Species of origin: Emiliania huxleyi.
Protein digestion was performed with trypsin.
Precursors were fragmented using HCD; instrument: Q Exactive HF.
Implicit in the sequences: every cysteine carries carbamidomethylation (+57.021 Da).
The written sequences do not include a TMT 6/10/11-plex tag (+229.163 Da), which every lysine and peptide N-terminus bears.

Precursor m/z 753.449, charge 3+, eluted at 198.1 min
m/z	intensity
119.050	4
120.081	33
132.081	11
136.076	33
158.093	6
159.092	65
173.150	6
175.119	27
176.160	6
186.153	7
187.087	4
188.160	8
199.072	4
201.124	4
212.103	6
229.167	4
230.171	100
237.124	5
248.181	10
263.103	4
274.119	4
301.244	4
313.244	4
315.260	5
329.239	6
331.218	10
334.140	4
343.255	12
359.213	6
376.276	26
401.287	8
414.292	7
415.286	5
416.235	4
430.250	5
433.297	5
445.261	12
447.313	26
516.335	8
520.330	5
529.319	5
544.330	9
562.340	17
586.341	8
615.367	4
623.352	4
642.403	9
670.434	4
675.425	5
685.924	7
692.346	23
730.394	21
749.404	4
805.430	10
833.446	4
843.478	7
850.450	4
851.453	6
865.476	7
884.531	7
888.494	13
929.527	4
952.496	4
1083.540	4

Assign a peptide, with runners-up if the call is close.
  TNVADLIGKPNFELIR | 99%

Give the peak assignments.
120.081 → F immonium
158.093 → y1-NH3
175.119 → y1
230.171 → intact tag
331.218 → b1
401.287 → y3
445.261 → b2
516.335 → a3
544.330 → b3
615.367 → b4
685.924 → b9^2
730.394 → b5
843.478 → b6
888.494 → y7
929.527 → b13^2

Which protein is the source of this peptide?
UDP-glucuronate decarboxylase (EHUX00137_LOCUS19323, R1E5N3), residues 51 to 66; the same sequence is also encoded elsewhere (other genes: 2).

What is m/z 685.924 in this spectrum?
m/z 685.924 is b9^2: the first 9 residues (TNVADLIGK), charge 2+.

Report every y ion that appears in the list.
y1, y3 and y7.